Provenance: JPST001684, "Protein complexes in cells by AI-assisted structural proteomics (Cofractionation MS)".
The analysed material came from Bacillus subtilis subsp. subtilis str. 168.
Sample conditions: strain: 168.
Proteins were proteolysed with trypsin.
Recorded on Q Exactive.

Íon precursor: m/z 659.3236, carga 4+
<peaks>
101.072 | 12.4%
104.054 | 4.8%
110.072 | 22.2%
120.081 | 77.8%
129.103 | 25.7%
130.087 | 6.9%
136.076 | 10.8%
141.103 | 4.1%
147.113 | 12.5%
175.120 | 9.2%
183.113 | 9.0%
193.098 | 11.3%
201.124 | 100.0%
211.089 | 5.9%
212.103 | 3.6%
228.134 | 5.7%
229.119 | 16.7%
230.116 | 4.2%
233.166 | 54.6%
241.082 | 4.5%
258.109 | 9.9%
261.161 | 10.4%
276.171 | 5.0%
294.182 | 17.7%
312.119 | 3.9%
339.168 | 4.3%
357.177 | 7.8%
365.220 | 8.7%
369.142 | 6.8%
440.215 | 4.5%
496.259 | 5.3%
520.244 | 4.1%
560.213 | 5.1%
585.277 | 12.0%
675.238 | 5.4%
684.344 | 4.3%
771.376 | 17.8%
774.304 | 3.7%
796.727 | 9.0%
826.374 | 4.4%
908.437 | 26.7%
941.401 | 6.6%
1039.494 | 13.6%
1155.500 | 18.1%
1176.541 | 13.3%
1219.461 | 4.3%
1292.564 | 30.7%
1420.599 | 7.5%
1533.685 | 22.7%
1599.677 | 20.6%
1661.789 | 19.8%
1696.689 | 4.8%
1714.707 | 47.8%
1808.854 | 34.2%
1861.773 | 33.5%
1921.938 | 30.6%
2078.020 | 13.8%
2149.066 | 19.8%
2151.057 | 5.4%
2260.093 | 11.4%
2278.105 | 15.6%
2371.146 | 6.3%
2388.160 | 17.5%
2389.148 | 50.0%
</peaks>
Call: DLQEAGVLFKIEDHMHSVGHSER
Posterior probability: 0.99
Mass error: -0.1 ppm
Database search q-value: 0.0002
From protein: Valine--tRNA ligase (valS, Q05873)
Protein's organism: Bacillus subtilis
Ion assignments:
<peaks>
101.072 | 12.4% imm(Q)
104.054 | 4.8% imm(M)
110.072 | 22.2% imm(H)
120.081 | 77.8% imm(F)
129.103 | 25.7% unknown
130.087 | 6.9% unknown
136.076 | 10.8% unknown
141.103 | 4.1% unknown
147.113 | 12.5% unknown
175.120 | 9.2% y1
183.113 | 9.0% unknown
193.098 | 11.3% unknown
201.124 | 100.0% a2
211.089 | 5.9% unknown
212.103 | 3.6% unknown
228.134 | 5.7% internal-AGV
229.119 | 16.7% b2
230.116 | 4.2% internal-QE-CO
233.166 | 54.6% internal-LF-CO
241.082 | 4.5% unknown
258.109 | 9.9% internal-QE
261.161 | 10.4% internal-LF
276.171 | 5.0% internal-FK
294.182 | 17.7% unknown
312.119 | 3.9% unknown
339.168 | 4.3% b3-H2O
357.177 | 7.8% b3
365.220 | 8.7% unknown
369.142 | 6.8% unknown
440.215 | 4.5% unknown
496.259 | 5.3% unknown
520.244 | 4.1% y9(2+)
560.213 | 5.1% unknown
585.277 | 12.0% y5
675.238 | 5.4% unknown
684.344 | 4.3% y6
771.376 | 17.8% y7
774.304 | 3.7% unknown
796.727 | 9.0% unknown
826.374 | 4.4% unknown
908.437 | 26.7% y8
941.401 | 6.6% unknown
1039.494 | 13.6% unknown
1155.500 | 18.1% unknown
1176.541 | 13.3% y10
1219.461 | 4.3% unknown
1292.564 | 30.7% unknown
1420.599 | 7.5% y12
1533.685 | 22.7% y13
1599.677 | 20.6% unknown
1661.789 | 19.8% y14
1696.689 | 4.8% unknown
1714.707 | 47.8% unknown
1808.854 | 34.2% y15
1861.773 | 33.5% unknown
1921.938 | 30.6% y16
2078.020 | 13.8% y18
2149.066 | 19.8% y19
2151.057 | 5.4% unknown
2260.093 | 11.4% y20-H2O
2278.105 | 15.6% y20
2371.146 | 6.3% unknown
2388.160 | 17.5% y21-H2O
2389.148 | 50.0% y21-NH3
</peaks>